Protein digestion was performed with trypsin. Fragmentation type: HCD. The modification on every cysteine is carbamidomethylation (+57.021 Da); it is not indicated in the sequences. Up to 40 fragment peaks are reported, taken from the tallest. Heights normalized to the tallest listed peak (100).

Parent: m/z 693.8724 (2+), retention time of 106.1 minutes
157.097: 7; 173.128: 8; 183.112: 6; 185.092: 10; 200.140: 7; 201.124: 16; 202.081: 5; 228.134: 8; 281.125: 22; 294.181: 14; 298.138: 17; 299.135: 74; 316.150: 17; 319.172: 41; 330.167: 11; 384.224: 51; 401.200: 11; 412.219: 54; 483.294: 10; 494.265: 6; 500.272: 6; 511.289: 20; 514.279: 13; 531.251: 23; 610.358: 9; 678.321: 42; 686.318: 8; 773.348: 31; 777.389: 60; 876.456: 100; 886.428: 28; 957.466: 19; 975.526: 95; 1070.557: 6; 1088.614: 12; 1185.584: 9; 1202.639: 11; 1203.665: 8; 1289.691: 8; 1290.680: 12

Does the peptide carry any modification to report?
No modification to report.

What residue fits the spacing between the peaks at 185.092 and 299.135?
The spacing comes out at 114.043. That corresponds to asparagine (N), residue mass 114.043.

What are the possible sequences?
- PSNIVVVFPDSGR - 99%

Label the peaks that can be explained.
a2	157.097
b2	185.092
internal NI-CO	200.140
internal SN	202.081
internal NI	228.134
b3-H2O	281.125
b3	299.135
y3	319.172
a4	384.224
b4	412.219
a5	483.294
b5-NH3	494.265
b5	511.289
y5	531.251
b6	610.358
y6	678.321
y7	777.389
y8	876.456
y9	975.526
y10	1088.614
y12	1289.691

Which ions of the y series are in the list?
y3, y5, y6, y7, y8, y9, y10 and y12.

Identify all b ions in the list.
b2, b3, b4, b5 and b6.